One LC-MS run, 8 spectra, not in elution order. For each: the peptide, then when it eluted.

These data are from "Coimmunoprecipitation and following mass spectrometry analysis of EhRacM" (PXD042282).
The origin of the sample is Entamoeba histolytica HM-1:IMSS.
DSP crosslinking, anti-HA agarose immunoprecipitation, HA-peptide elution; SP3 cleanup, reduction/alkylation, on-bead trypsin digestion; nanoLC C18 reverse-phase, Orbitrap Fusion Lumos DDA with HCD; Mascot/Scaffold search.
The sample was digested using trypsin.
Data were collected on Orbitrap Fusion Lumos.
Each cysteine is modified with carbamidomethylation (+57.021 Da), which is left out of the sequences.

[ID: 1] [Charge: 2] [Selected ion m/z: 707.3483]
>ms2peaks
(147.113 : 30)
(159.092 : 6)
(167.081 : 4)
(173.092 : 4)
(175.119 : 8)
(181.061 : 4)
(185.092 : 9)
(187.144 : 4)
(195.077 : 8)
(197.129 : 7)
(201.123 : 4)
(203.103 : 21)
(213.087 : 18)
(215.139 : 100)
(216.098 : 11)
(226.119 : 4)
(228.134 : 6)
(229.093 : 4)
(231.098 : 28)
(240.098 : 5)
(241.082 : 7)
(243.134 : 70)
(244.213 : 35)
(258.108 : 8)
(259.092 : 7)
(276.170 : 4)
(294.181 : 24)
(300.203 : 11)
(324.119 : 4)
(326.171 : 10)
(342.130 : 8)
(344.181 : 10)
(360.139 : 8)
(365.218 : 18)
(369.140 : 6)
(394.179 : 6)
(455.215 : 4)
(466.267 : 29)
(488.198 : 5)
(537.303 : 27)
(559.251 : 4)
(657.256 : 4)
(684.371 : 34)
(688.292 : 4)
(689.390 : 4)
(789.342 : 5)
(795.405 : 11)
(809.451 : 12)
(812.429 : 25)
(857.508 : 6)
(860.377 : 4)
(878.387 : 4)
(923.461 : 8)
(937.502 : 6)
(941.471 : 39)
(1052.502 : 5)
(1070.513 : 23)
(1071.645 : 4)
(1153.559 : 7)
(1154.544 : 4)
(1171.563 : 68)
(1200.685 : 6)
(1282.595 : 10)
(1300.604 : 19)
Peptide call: IETEEQFATAFK
Confidence: near certain, 99%
Ion assignments:
| m/z | ion |
|---|---|
| 147.113 | y1 |
| 294.181 | y2 |
| 365.218 | y3 |
| 466.267 | y4 |
| 537.303 | y5 |
| 684.371 | y6 |
| 812.429 | y7 |
| 941.471 | y8 |
| 1070.513 | y9 |
| 1171.563 | y10 |
| 1300.604 | y11 |
| 243.134 | b2 |
| 344.181 | b3 |
| 276.170 | y2-H2O |
| 795.405 | y7-NH3 |
| 923.461 | y8-H2O |
| 1052.502 | y9-H2O |
| 1153.559 | y10-H2O |
| 1154.544 | y10-NH3 |
| 1282.595 | y11-H2O |
| 326.171 | b3-H2O |
| 455.215 | b4-H2O |
| 215.139 | a2 |
| 173.092 | internal AT |
| 203.103 | internal ET-CO |
| 213.087 | internal ET-H2O |
| 231.098 | internal ET |
| 240.098 | internal EQ-H2O |
| 241.082 | internal EE-H2O |
| 258.108 | internal EQ |
| 259.092 | internal EE |
| 342.130 | internal ETE-H2O |
| 360.139 | internal ETE |
| 488.198 | internal TEEQ |
tR = 61.1 min

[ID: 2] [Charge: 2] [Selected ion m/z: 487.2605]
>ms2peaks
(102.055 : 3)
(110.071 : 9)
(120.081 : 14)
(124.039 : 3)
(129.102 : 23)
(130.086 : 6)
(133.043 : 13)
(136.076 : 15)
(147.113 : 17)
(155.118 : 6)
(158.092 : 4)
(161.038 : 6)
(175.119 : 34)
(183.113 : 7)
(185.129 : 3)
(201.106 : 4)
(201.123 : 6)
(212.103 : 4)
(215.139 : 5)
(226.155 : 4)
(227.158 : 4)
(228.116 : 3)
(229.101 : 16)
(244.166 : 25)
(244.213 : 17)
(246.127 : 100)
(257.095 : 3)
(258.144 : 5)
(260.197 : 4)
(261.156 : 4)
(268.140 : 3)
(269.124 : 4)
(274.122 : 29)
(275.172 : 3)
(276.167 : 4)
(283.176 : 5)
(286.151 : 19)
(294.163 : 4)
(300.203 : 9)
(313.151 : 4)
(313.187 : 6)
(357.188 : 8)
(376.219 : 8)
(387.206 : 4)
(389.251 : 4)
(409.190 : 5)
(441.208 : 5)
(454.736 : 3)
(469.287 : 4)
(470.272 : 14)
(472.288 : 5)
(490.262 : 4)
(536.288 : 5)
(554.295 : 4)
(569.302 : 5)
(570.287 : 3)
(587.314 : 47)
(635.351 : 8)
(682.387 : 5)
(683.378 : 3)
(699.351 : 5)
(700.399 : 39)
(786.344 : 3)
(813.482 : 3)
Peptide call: CILPNTQK
Confidence: near certain, 99%
Ion assignments:
| m/z | ion |
|---|---|
| 147.113 | y1 |
| 275.172 | y2 |
| 376.219 | y3 |
| 490.262 | y4 |
| 587.314 | y5 |
| 294.163 | y5++ |
| 700.399 | y6 |
| 813.482 | y7 |
| 274.122 | b2 |
| 387.206 | b3 |
| 699.351 | b6 |
| 129.102 | y1-H2O |
| 130.086 | y1-NH3 |
| 258.144 | y2-NH3 |
| 569.302 | y5-H2O |
| 570.287 | y5-NH3 |
| 682.387 | y6-H2O |
| 683.378 | y6-NH3 |
| 133.043 | a1 |
| 246.127 | a2 |
| 212.103 | internal PN |
| 313.151 | internal PNT |
| 441.208 | internal PNTQ |
tR = 36.9 min

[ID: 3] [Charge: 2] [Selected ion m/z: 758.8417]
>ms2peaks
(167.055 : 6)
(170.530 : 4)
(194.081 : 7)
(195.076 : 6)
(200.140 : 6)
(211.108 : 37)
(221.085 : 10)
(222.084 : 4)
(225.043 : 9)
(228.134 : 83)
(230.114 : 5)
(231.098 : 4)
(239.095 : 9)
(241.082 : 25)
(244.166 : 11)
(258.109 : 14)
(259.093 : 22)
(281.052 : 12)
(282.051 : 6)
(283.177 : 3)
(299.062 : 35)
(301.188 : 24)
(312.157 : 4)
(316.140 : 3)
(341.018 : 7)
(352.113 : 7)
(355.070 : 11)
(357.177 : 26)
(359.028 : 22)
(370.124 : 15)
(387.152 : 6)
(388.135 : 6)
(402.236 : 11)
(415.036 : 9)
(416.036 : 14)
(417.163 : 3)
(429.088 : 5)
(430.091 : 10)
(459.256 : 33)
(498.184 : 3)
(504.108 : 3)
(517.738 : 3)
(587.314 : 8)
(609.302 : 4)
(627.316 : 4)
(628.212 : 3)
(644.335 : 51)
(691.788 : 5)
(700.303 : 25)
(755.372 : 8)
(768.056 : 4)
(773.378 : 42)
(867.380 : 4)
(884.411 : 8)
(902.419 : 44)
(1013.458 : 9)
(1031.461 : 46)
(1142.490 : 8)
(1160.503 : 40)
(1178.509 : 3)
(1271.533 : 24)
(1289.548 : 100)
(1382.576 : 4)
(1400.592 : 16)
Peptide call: VQEEEEEGQGTGPK
Confidence: near certain, 99%
Ion assignments:
| m/z | ion |
|---|---|
| 244.166 | y2 |
| 301.188 | y3 |
| 402.236 | y4 |
| 459.256 | y5 |
| 587.314 | y6 |
| 644.335 | y7 |
| 773.378 | y8 |
| 902.419 | y9 |
| 1031.461 | y10 |
| 1160.503 | y11 |
| 1289.548 | y12 |
| 228.134 | b2 |
| 357.177 | b3 |
| 283.177 | y3-H2O |
| 755.372 | y8-H2O |
| 884.411 | y9-H2O |
| 1013.458 | y10-H2O |
| 1142.490 | y11-H2O |
| 1271.533 | y12-H2O |
| 1400.592 | y13-NH3 |
| 700.303 | y13-H2O++ |
| 211.108 | b2-NH3 |
| 200.140 | a2 |
| 230.114 | internal QE-CO |
| 231.098 | internal EE-CO |
| 241.082 | internal EE-H2O |
| 258.109 | internal QE |
| 259.093 | internal EE |
| 370.124 | internal EEE-H2O |
| 387.152 | internal QEE |
| 388.135 | internal EEE |
tR = 22.0 min

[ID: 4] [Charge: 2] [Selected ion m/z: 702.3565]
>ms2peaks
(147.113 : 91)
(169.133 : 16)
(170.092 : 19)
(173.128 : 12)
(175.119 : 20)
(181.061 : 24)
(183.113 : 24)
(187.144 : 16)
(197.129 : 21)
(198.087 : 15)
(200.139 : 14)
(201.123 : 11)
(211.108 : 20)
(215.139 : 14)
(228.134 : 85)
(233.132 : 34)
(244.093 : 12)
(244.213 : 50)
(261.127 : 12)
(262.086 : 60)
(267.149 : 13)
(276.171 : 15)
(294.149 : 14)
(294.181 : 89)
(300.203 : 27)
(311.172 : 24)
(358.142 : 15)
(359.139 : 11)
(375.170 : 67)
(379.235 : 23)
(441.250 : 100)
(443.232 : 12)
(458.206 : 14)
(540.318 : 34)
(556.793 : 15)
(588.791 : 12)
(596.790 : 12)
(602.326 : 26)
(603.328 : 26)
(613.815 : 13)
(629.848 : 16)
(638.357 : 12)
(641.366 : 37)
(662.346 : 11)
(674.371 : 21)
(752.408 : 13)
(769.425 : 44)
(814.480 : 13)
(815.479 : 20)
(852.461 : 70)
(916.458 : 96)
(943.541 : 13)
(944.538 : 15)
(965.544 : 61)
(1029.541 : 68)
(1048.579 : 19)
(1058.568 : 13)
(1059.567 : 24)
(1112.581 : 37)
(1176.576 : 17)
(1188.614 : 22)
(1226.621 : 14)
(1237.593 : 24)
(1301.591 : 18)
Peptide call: INM[+15.9949]IM[+15.9949]QTVFFK
Confidence: near certain, 99%
Ion assignments:
| m/z | ion |
|---|---|
| 147.113 | y1 |
| 294.181 | y2 |
| 441.250 | y3 |
| 540.318 | y4 |
| 641.366 | y5 |
| 769.425 | y6 |
| 916.458 | y7 |
| 1029.541 | y8 |
| 1176.576 | y9 |
| 588.791 | y9++ |
| 228.134 | b2 |
| 375.170 | b3 |
| 276.171 | y2-H2O |
| 852.461 | y7-CH4SO |
| 965.544 | y8-CH4SO |
| 1112.581 | y9-CH4SO |
| 556.793 | y9-CH4SO++ |
| 1226.621 | y10-CH4SO |
| 211.108 | b2-NH3 |
| 311.172 | b3-CH4SO |
| 358.142 | b3-NH3 |
| 200.139 | a2 |
| 173.128 | internal TV-CO |
| 183.113 | internal TV-H2O |
| 201.123 | internal TV |
| 233.132 | internal M[+15.9949]I-CO |
| 261.127 | internal M[+15.9949]I |
| 262.086 | internal NM[+15.9949] |
tR = 62.9 min

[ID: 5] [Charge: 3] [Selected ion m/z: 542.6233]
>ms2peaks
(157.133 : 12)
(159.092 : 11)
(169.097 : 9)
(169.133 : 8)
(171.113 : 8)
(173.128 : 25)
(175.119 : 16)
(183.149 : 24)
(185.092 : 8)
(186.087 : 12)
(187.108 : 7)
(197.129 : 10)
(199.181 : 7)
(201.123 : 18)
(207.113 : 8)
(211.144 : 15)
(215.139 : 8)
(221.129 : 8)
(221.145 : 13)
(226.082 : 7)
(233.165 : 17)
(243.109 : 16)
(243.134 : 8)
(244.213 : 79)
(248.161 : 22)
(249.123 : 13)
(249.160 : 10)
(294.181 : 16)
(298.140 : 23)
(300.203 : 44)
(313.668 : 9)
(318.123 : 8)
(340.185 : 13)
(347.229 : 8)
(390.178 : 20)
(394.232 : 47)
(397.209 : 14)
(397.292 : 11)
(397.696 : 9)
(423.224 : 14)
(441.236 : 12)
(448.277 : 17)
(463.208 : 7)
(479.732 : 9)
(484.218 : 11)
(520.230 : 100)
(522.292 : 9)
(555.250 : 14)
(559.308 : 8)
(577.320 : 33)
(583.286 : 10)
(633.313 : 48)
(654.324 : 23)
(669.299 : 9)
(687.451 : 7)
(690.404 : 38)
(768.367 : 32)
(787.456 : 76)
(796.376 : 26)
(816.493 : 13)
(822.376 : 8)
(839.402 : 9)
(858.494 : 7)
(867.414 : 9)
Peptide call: VPAEWANAPLETVTK
Confidence: near certain, 99%
Ion assignments:
| m/z | ion |
|---|---|
| 248.161 | y2 |
| 347.229 | y3 |
| 448.277 | y4 |
| 577.320 | y5 |
| 690.404 | y6 |
| 787.456 | y7 |
| 394.232 | y7++ |
| 858.494 | y8 |
| 522.292 | y10++ |
| 197.129 | b2 |
| 397.209 | b4 |
| 583.286 | b5 |
| 654.324 | b6 |
| 768.367 | b7 |
| 839.402 | b8 |
| 559.308 | y5-H2O |
| 822.376 | b8-NH3 |
| 169.133 | a2 |
| 298.140 | internal PAE |
| 340.185 | internal PLE |
| 441.236 | internal PLET |
| 484.218 | internal PAEW |
| 669.299 | internal PAEWAN |
| 159.092 | immonium W |
Likely co-fragmented peptide: NQFISTAAYLGQCR, 3+, precursor 543.60. Ions: y1 175.119, b2 243.109, b3 390.178, y3 463.208, y4 520.230, y5 633.313, y6 796.376, y7 867.414
tR = 64.6 min

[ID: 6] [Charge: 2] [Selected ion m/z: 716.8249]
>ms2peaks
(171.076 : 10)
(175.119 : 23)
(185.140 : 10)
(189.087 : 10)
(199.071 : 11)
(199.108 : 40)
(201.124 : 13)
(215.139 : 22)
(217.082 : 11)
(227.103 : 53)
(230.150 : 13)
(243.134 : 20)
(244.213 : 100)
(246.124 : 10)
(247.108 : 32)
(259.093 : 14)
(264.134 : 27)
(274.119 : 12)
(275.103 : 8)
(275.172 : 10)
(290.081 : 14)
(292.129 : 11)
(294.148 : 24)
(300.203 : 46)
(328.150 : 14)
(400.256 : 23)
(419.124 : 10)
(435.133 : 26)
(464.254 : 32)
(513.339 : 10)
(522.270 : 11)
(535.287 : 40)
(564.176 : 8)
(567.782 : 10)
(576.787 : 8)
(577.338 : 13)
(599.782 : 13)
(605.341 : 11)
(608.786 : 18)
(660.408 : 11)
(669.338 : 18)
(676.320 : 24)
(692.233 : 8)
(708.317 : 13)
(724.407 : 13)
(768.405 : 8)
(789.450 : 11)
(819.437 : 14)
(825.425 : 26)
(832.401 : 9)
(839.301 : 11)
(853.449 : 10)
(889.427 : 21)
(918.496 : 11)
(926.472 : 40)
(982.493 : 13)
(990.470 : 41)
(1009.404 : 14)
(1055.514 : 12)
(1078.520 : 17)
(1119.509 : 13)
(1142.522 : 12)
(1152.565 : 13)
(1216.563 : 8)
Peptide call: TDPETGYFSLM[+15.9949]R
Confidence: near certain, 99%
Ion assignments:
| m/z | ion |
|---|---|
| 175.119 | y1 |
| 522.270 | y4 |
| 669.338 | y5 |
| 832.401 | y6 |
| 889.427 | y7 |
| 990.470 | y8 |
| 1119.509 | y9 |
| 1216.563 | y10 |
| 608.786 | y10++ |
| 217.082 | b2 |
| 605.341 | y5-CH4SO |
| 768.405 | y6-CH4SO |
| 825.425 | y7-CH4SO |
| 926.472 | y8-CH4SO |
| 1055.514 | y9-CH4SO |
| 1152.565 | y10-CH4SO |
| 576.787 | y10-CH4SO++ |
| 599.782 | y10-H2O++ |
| 199.071 | b2-H2O |
| 189.087 | a2 |
| 708.317 | parent-NH3++ |
tR = 59.1 min

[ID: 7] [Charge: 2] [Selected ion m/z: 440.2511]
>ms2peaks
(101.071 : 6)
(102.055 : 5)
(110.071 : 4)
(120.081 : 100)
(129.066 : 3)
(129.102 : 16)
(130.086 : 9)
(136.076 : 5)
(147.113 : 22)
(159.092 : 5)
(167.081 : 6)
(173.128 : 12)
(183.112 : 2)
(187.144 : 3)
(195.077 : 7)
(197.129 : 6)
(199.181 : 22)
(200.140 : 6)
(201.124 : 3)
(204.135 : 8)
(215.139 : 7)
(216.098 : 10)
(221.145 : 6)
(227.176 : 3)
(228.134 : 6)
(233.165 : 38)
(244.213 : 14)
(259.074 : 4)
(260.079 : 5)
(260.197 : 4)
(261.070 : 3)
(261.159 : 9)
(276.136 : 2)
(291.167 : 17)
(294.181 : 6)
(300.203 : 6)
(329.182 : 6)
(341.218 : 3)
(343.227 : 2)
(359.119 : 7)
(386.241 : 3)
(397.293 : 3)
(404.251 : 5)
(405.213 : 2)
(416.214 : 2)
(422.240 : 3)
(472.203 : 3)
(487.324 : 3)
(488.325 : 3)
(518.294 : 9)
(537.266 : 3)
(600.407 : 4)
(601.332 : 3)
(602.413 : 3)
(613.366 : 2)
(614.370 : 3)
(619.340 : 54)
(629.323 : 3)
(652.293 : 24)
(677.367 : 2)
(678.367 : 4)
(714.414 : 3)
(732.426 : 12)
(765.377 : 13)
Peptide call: FLTNLSGK
Confidence: near certain, 99%
Ion assignments:
| m/z | ion |
|---|---|
| 147.113 | y1 |
| 204.135 | y2 |
| 291.167 | y3 |
| 404.251 | y4 |
| 518.294 | y5 |
| 619.340 | y6 |
| 732.426 | y7 |
| 261.159 | b2 |
| 129.102 | y1-H2O |
| 130.086 | y1-NH3 |
| 386.241 | y4-H2O |
| 601.332 | y6-H2O |
| 714.414 | y7-H2O |
| 233.165 | a2 |
| 173.128 | internal LS-CO |
| 183.112 | internal LS-H2O |
| 187.144 | internal LT-CO |
| 197.129 | internal LT-H2O |
| 200.140 | internal NL-CO |
| 201.124 | internal LS |
| 215.139 | internal LT |
| 216.098 | internal TN |
| 228.134 | internal NL |
| 329.182 | internal LTN |
| 416.214 | internal TNLS |
| 120.081 | immonium F |
Likely co-fragmented peptide: LLDDQFK, 2+, precursor 439.73. Ions: b2 227.176, y2 294.181, y3 422.240, y4 537.266, y5 652.293, y6 765.377
tR = 46.8 min

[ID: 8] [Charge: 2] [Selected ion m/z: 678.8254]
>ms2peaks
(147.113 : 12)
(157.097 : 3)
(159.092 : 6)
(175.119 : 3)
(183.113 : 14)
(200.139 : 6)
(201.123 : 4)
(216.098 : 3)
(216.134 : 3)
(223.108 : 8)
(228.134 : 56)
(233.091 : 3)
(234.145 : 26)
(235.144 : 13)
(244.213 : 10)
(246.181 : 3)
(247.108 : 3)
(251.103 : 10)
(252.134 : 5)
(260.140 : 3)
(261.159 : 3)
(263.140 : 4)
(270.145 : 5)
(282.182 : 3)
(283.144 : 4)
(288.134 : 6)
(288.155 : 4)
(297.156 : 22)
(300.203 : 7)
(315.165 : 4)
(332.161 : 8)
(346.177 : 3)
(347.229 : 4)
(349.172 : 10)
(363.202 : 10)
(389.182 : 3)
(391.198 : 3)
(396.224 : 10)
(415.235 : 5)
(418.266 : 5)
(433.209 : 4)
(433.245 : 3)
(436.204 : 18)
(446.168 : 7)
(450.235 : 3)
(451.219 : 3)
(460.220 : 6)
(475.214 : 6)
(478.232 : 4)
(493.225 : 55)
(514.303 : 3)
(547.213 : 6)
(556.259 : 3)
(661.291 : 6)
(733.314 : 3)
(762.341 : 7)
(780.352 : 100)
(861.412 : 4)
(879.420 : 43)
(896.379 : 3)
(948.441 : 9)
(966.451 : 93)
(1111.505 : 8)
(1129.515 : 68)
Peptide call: AGVYSVTWGSDSK
Confidence: near certain, 99%
Ion assignments:
| m/z | ion |
|---|---|
| 147.113 | y1 |
| 234.145 | y2 |
| 349.172 | y3 |
| 436.204 | y4 |
| 493.225 | y5 |
| 780.352 | y7 |
| 879.420 | y8 |
| 966.451 | y9 |
| 1129.515 | y10 |
| 228.134 | b3 |
| 391.198 | b4 |
| 478.232 | b5 |
| 216.134 | y2-H2O |
| 475.214 | y5-H2O |
| 661.291 | y6-H2O |
| 762.341 | y7-H2O |
| 861.412 | y8-H2O |
| 948.441 | y9-H2O |
| 1111.505 | y10-H2O |
| 556.259 | y10-H2O++ |
| 460.220 | b5-H2O |
| 200.139 | a3 |
| 363.202 | a4 |
| 450.235 | a5 |
| 157.097 | internal GV |
| 183.113 | internal VT-H2O |
| 201.123 | internal VT |
| 223.108 | internal YS-CO |
| 233.091 | internal YS-H2O |
| 235.144 | internal VY-CO |
| 251.103 | internal YS |
| 260.140 | internal TW-CO |
| 263.140 | internal VY |
| 270.145 | internal SVT-H2O |
| 288.134 | internal TW |
| 288.155 | internal SVT |
| 446.168 | internal WGSD |
| 451.219 | internal YSVT |
| 159.092 | immonium W |
tR = 54.4 min